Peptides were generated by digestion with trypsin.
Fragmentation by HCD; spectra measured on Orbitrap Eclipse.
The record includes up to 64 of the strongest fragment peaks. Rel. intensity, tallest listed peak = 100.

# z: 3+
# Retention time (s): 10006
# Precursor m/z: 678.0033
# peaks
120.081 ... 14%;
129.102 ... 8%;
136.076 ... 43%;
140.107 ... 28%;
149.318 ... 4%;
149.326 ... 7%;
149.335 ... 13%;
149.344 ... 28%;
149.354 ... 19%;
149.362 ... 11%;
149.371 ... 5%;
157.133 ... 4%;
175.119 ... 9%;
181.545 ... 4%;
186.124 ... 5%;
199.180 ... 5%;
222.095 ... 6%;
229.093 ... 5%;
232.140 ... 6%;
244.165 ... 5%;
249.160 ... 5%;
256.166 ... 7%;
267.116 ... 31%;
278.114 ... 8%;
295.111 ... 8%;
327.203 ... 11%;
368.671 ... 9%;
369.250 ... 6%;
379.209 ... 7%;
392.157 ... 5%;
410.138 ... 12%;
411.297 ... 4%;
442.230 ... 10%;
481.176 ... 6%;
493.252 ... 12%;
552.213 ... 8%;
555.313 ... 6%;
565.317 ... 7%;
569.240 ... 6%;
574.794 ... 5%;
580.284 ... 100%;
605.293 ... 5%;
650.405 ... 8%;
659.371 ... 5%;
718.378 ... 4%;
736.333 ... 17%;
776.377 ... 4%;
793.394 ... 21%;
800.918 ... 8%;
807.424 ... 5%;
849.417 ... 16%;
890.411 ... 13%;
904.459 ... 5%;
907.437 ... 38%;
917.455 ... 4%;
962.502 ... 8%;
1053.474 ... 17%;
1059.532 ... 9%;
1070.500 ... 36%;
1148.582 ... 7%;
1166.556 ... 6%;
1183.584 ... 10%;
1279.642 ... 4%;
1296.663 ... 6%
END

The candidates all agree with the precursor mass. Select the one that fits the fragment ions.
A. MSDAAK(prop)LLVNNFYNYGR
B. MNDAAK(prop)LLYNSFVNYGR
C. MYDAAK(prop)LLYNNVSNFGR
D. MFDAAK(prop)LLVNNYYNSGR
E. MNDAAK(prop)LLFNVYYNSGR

The answer is C, MYDAAK(prop)LLYNNVSNFGR. Per candidate, the matched b and y ions number 2 for A, 3 for B, 18 for C, 2 for D and 3 for E.

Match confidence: high
Fragment assignments: 120.081 immonium F, 136.076 immonium Y, 175.119 y1, 229.093 internal-NN, 232.140 y2, 256.166 internal-AK(prop), 267.116 a2, 278.114 internal-YN, 295.111 b2, 327.203 internal-AAK(prop), 368.671 b6^2, 369.250 internal-AK(prop)L, 379.209 y3, 392.157 internal-YNN, 410.138 b3, 411.297 internal-K(prop)LL, 442.230 internal-DAAK(prop), 481.176 b4, 493.252 y4, 552.213 b5, 580.284 y5, 736.333 b6, 793.394 y7, 849.417 b7, 890.411 y8-17, 907.437 y8, 962.502 b8, 1053.474 y9-17, 1070.500 y9, 1166.556 y10-17, 1183.584 y10, 1279.642 y11-17, 1296.663 y11